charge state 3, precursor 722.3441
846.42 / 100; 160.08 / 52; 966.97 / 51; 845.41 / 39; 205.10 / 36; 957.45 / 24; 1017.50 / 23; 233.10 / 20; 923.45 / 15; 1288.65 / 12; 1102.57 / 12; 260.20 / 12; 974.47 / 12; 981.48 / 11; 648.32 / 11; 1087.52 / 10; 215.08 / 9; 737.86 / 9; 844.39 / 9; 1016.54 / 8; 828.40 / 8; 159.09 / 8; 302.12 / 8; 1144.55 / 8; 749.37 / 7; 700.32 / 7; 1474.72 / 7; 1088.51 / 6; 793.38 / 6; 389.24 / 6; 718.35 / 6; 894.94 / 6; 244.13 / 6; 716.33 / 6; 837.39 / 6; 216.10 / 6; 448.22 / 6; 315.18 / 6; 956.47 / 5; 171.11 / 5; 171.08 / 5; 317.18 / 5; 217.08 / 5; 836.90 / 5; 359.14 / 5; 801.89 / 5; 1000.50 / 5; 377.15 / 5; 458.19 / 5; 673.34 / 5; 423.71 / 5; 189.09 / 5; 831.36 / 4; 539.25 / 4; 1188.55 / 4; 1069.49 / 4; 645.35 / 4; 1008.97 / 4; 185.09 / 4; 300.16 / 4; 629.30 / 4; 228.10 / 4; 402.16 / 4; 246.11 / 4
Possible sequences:
- MTSGVSQGEWKQPTGSDELK (99%)
Molecular formula: C91H145N25O34S
Backbone bonds with an ion: 15 of 19
Source protein: Trinucleotide repeat-containing gene 6B protein (Tnrc6b, Q8BKI2)
Protein positions: 539-558
Taxon: Mus musculus
Measured neutral mass: 2164.010 Da
Order not shown by the fragments: G8-E9, G15-D17, L19-K20
Peak labels: 159.09 [immonium W], 171.08 [internal TS-H2O], 189.09 [internal TS], 205.10 [a2], 215.08 [b2-H2O], 216.10 [internal SQ], 228.10 [internal TSG-H2O], 233.10 [b2], 244.13 [internal SGV], 246.11 [internal TSG], 260.20 [y2], 302.12 [b3-H2O], 315.18 [internal WK], 359.14 [b4-H2O], 377.15 [b4], 389.24 [y3], 402.16 [internal SQGE], 423.71 [y8^2], 648.32 [y6], 700.32 [b13-NH3^2], 716.33 [prec-H2O^3], 737.86 [y13^2], 749.37 [y7], 793.38 [y14-NH3^2], 801.89 [y14^2], 845.41 [y15^2], 846.42 [y8], 894.94 [y16^2], 923.45 [y17^2], 956.47 [y9-H2O], 957.45 [y9-NH3], 966.97 [y18^2], 974.47 [y9], 1008.97 [y19-NH3^2], 1017.50 [y19^2], 1102.57 [y10], 1288.65 [y11], 1474.72 [y13]

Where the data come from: The specimen is from Mus musculus. Sample details: strain: NRAS-mutated mouse melanoma cells; material: cultured melanoma cells; medium: HAM F-12 with 10% fetal bovine serum; extract: anti-ARAF immunoprecipitation, on-bead tryptic digest. Peptides were generated by digestion with trypsin. Which instrument and fragmentation? Q Exactive HF-X and HCD.